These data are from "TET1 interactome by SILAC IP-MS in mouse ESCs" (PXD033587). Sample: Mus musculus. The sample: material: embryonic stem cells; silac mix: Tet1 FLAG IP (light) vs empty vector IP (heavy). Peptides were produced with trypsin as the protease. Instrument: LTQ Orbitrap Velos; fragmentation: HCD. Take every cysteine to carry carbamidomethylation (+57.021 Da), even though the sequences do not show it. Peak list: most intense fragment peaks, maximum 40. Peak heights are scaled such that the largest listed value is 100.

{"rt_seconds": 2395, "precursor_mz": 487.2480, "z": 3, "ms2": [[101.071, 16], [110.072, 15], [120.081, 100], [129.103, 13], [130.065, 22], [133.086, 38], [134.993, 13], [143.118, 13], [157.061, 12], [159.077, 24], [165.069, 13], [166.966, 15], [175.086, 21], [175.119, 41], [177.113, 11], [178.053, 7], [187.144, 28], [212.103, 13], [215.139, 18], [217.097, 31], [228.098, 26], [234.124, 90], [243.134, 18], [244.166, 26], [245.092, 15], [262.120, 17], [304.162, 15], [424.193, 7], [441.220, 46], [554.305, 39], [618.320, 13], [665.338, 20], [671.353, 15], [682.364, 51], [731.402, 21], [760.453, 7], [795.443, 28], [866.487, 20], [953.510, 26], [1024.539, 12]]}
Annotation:
m/z 175.12: y1+ +R
m/z 304.16: y2+ +E
m/z 441.22: y3+ +H
m/z 554.31: y4+ +I
m/z 682.36: y5+ +Q
m/z 795.44: y6+ +L
m/z 866.49: y7+ +A
m/z 953.51: y8+ +S
m/z 262.12: b2+ +NF
m/z 424.19: y3-NH3+
m/z 665.34: y5-NH3+
m/z 245.09: b2-NH3+
m/z 234.12: a2+
m/z 159.08: internal SA
m/z 101.07: imm. Q
m/z 110.07: imm. H
m/z 120.08: imm. F
Call: NFSSASALQIHER (near certain)
Chemical formula: C62H98N20O21
Calculated monoisotopic mass: 1458.7215 Da
Mass error: +0.4 ppm
Share of listed intensity explained: 59%
Cleavages seen: 9 of 12
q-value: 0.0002
Source protein: Sal-like protein 4 (Sall4, Q8BX22)
Protein positions: 888-900